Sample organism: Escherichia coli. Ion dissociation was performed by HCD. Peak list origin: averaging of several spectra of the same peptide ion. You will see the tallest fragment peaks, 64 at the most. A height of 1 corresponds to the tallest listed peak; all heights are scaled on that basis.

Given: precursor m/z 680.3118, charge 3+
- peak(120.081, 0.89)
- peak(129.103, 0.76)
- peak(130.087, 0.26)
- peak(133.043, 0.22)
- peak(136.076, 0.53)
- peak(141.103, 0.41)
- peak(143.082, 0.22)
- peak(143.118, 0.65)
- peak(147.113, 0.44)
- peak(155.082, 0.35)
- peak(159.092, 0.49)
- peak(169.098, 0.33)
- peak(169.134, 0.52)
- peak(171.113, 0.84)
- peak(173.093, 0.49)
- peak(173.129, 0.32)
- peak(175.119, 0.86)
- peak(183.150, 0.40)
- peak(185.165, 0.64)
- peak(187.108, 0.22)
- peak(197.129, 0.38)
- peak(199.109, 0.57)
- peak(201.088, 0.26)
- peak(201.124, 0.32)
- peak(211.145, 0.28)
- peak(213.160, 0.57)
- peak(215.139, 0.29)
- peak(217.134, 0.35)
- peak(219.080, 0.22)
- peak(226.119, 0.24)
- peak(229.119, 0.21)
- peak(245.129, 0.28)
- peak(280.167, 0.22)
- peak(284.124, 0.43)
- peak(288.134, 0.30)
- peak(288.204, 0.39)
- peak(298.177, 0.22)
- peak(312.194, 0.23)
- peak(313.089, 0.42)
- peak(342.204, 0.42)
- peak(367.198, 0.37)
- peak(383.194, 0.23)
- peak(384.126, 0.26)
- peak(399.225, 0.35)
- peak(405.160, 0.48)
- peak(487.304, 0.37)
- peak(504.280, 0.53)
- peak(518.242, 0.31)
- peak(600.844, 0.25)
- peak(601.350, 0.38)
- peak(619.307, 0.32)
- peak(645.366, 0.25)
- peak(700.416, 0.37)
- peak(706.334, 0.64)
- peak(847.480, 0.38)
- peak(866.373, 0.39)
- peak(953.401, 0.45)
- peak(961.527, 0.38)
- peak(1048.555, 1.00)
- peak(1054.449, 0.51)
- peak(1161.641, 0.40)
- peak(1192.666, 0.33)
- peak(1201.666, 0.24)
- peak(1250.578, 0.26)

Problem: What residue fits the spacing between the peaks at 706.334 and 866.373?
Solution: Spacing 160.039 -> cysteine (C) with carbamidomethylation, residue mass 160.031.

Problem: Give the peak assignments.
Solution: 175.119 = y1+ +R, 288.204 = y2+ +I, 504.280 = y4+ +SE, 619.307 = y5+ +D, 706.334 = y6+ +S, 866.373 = y7+ +C(+57.02), 953.401 = y8+ +S, 1054.449 = y9+ +T, 1250.578 = y11+ +PV, 201.088 = b2+ +AE, 173.093 = a2+, 280.167 = internal PVT-H2O, 298.177 = internal PVT, 405.160 = internal PFC(+57.02), 518.242 = internal PFC(+57.02)L, 120.081 = imm. F, 133.043 = imm. C(cam)

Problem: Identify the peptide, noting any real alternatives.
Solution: AEPFC(+57.02)LAPVTSC(+57.02)SDSEIR
Match probability: 0.99

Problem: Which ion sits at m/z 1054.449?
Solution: m/z 1054.449 = y9+; the last 9 residues (TSCSDSEIR), charge 1+.